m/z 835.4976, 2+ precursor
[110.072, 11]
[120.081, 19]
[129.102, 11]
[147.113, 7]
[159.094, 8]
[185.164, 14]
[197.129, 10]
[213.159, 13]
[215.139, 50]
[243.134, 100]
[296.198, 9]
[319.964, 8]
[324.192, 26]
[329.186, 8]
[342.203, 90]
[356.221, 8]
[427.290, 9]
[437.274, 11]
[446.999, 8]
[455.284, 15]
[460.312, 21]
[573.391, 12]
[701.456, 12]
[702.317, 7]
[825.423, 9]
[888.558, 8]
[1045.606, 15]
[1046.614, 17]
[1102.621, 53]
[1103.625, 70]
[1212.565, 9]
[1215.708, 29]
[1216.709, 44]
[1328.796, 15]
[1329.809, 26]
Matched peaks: 147.113 [y(1)]; 460.312 [y(4)]; 573.391 [y(5)]; 701.456 [y(7)]; 1045.606 [y(10)]; 1102.621 [y(11)]; 1215.708 [y(12)]; 1328.796 [y(13)]; 243.134 [b(2)]; 342.203 [b(3)]; 455.284 [b(4)]; 129.102 [y(1)-H2O]; 324.192 [b(3)-H2O]; 437.274 [b(4)-H2O]; 215.139 [a(2)]; 427.290 [a(4)]; 185.164 [int LV-CO]; 213.159 [int LV]; 159.094 [Imm-W]; 1046.614 [y(10) 13C]; 1103.625 [y(11) 13C]
Sequence: ELVILGTGWGAISLLK [99%]
Modified residues: none | Chemical formula: C79H132N18O21 | Calculated monoisotopic mass: 1668.9814 Da | Cleavages seen: 9 of 15 | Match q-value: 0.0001 | Species: Saccharomyces cerevisiae | Neutral mass: 1668.981 Da

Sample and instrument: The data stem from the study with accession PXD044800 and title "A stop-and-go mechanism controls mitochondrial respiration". Sample species: Saccharomyces cerevisiae. Experimental condition: material: mitochondria. Proteolytic enzyme: trypsin. Spectrometer: Orbitrap Exploris 480.